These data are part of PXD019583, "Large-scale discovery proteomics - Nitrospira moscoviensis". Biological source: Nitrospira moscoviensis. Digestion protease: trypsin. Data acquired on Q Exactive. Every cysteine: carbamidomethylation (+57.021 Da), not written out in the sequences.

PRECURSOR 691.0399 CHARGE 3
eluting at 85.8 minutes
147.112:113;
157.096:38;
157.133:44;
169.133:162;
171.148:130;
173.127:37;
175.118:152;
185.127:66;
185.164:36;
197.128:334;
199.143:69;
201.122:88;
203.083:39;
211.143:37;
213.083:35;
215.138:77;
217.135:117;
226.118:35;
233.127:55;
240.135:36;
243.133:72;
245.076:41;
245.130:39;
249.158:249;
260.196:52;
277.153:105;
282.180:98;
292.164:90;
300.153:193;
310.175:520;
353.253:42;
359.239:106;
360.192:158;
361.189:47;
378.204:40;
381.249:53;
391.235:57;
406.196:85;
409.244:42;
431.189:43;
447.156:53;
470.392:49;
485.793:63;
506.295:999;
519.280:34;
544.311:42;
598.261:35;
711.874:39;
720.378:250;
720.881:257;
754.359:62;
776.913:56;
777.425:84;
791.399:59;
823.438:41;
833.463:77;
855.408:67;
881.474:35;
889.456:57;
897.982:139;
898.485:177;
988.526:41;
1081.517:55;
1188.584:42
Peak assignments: y1 at 175.118, a2 at 249.158, b2 at 277.153, internal-LDA at 300.153, y3 at 359.239, a3 at 378.204, b3 at 406.196, y9++ at 485.793, b4 at 519.280, y13-NH3++ at 711.874, y13++ at 720.378, y13++ isotope at 720.881, y14++ at 776.913, y15++ at 833.463, y16++ at 897.982, y16++ isotope at 898.485
Assignment: YLELIPQEDRGAVLDALR 90%
Modified residues: none; Explained intensity: 30%; Cleavages seen: 7 of 17; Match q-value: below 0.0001; Order not shown by the fragments: Y1-L2, P6-D9, R10-D15, A16-L17